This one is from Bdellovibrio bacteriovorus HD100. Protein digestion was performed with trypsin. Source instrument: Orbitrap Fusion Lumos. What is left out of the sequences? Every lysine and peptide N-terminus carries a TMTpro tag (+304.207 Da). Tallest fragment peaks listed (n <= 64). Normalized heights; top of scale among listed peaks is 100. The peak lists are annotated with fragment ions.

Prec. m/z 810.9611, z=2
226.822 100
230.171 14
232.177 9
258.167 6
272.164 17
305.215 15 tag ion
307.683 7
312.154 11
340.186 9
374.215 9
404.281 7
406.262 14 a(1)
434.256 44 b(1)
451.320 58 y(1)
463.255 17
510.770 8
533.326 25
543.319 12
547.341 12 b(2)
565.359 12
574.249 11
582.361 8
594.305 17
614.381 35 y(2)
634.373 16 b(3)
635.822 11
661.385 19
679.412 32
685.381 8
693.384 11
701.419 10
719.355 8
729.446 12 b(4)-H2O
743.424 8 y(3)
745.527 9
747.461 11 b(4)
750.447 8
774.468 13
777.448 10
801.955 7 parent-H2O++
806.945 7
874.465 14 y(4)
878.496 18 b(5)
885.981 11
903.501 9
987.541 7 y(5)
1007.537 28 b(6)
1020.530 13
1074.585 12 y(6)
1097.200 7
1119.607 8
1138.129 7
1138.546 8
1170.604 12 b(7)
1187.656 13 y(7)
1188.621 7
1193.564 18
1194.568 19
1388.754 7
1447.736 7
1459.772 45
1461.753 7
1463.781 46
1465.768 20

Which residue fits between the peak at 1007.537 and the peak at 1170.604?
Gap of 163.067 observed, consistent with residue mass 163.063 for tyrosine (Y).

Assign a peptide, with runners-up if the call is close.
ELSLMEYK
Match probability: 99%